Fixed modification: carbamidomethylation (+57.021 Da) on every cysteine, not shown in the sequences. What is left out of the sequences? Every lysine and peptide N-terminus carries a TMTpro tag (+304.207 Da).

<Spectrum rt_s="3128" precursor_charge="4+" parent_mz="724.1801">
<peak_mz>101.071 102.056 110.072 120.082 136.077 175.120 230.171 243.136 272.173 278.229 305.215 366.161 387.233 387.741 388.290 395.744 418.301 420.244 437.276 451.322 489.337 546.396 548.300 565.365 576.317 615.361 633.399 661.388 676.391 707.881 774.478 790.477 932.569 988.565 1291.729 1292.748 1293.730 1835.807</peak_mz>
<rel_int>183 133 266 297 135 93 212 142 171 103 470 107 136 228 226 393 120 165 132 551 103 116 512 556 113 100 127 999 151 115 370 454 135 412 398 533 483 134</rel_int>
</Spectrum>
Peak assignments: [(101.071, "imm. Q"), (102.056, "imm. E"), (305.215, "whole tag"), (387.233, "y4-NH3 2+"), (395.744, "y4 2+"), (420.244, "b1"), (451.322, "y1"), (546.396, "int LK"), (548.300, "b2"), (565.365, "y2"), (633.399, "a3"), (661.388, "b3"), (676.391, "y3-NH3"), (774.478, "b4"), (790.477, "y4"), (988.565, "b6")]
Match: DQLIVDLLKEEQAPQNK [0.99]
Formula: C110[13C]21H220N26[15N]6O39 | Calculated monoisotopic mass: 2892.6742 Da | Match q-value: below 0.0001 | From protein: L-lactate dehydrogenase (Ldha, Q3THB4) | Residues: 6-22 | Measured neutral mass: 2892.691 Da | Order not shown by the fragments: V5-D6, L7-A13, P14-Q15

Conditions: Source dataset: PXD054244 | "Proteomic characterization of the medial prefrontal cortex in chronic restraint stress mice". The sample was sourced from Mus musculus. The sample: material: medial prefrontal cortex. The proteins underwent trypsin digestion. Instrument = Orbitrap Fusion Lumos.